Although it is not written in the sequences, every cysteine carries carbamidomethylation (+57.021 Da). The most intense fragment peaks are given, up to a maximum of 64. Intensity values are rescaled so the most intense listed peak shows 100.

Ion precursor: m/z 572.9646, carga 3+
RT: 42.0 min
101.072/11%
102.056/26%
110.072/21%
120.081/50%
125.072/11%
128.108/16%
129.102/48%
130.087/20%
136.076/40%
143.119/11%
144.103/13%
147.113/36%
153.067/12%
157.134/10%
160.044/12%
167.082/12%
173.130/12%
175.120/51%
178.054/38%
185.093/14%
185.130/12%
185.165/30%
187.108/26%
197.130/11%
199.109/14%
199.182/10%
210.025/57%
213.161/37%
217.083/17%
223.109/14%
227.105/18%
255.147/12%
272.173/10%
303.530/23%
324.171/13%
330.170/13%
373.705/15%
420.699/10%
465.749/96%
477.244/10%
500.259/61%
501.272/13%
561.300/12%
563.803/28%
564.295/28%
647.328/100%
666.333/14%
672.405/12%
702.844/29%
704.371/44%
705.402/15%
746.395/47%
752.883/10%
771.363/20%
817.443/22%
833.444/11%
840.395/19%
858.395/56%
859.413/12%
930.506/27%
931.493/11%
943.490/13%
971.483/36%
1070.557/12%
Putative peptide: ELRDD(me)GASIVFSTHR
P(correct): 0.15
Lower-ranked matches: ELRD(me)DGASIVFSTHR (prob. 0.15); E(me)LRDDGASIVFSTHR (prob. 0.05); ELR(me)DDGASIVFSTHR (prob. 0.05)
Precursor neutral mass: 1715.872 Da
Peak labels, taking the likeliest candidate:
101.072/11% [unassigned]
102.056/26% [a1]
110.072/21% [imm(H)]
120.081/50% [imm(F)]
125.072/11% [unassigned]
128.108/16% [unassigned]
129.102/48% [unassigned]
130.087/20% [unassigned]
136.076/40% [unassigned]
143.119/11% [unassigned]
144.103/13% [unassigned]
147.113/36% [unassigned]
153.067/12% [unassigned]
157.134/10% [unassigned]
160.044/12% [unassigned]
167.082/12% [unassigned]
173.130/12% [unassigned]
175.120/51% [y1]
178.054/38% [unassigned]
185.093/14% [unassigned]
185.130/12% [unassigned]
185.165/30% [unassigned]
187.108/26% [unassigned]
197.130/11% [unassigned]
199.109/14% [unassigned]
199.182/10% [unassigned]
210.025/57% [unassigned]
213.161/37% [unassigned]
217.083/17% [unassigned]
223.109/14% [unassigned]
227.105/18% [unassigned]
255.147/12% [unassigned]
272.173/10% [unassigned]
303.530/23% [unassigned]
324.171/13% [y5(2+)]
330.170/13% [unassigned]
373.705/15% [y6(2+)]
420.699/10% [b8-18(2+)]
465.749/96% [unassigned]
477.244/10% [b9-18(2+)]
500.259/61% [y4]
501.272/13% [unassigned]
561.300/12% [unassigned]
563.803/28% [unassigned]
564.295/28% [unassigned]
647.328/100% [y5]
666.333/14% [unassigned]
672.405/12% [unassigned]
702.844/29% [unassigned]
704.371/44% [unassigned]
705.402/15% [unassigned]
746.395/47% [y6]
752.883/10% [unassigned]
771.363/20% [b7]
817.443/22% [unassigned]
833.444/11% [unassigned]
840.395/19% [b8-18]
858.395/56% [b8]
859.413/12% [unassigned]
930.506/27% [unassigned]
931.493/11% [unassigned]
943.490/13% [a9]
971.483/36% [b9]
1070.557/12% [b10]

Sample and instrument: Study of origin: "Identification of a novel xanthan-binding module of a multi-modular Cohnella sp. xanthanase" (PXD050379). Species of origin: Cohnella sp. Sample details: strain: 56 VKM B-36720; genome: JAZDQE000000000; material: culture supernatant (secretome); extract: in-gel tryptic digest. Digestion of the proteins employed trypsin. Fragmentation by HCD; spectra measured on Q Exactive HF.